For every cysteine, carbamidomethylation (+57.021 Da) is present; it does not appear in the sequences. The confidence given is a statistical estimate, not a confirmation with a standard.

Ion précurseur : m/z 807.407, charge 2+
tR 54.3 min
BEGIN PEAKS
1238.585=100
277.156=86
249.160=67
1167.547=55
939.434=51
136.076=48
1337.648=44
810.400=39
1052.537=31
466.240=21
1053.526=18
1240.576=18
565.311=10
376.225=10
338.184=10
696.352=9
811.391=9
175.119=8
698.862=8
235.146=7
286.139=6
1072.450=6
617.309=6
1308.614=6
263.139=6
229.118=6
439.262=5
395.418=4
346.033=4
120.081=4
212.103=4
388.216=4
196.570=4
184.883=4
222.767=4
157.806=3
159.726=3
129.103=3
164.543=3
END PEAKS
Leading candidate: LYVADLENMVQYR (0.99)
Protein: E3 ubiquitin-protein ligase RNF146 (RNF146, Q9NTX7) | Residues: 144-156 | Species: Homo sapiens | Order taken from the database: L1-Y2
Labelled peaks:
* 175.12 = y1+
* 338.18 = y2+
* 466.24 = y3+
* 565.31 = y4+
* 696.35 = y5+
* 810.40 = y6+
* 939.43 = y7+
* 1052.54 = y8+
* 1167.55 = y9+
* 1238.59 = y10+
* 1337.65 = y11+
* 277.16 = b2+
* 376.23 = b3+
* 249.16 = a2+
* 229.12 = int DL
* 235.15 = int YV-CO
* 263.14 = int YV
* 286.14 = int VAD
* 136.08 = Y immonium

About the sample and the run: Source organism: Homo sapiens. The fragments were produced by HCD.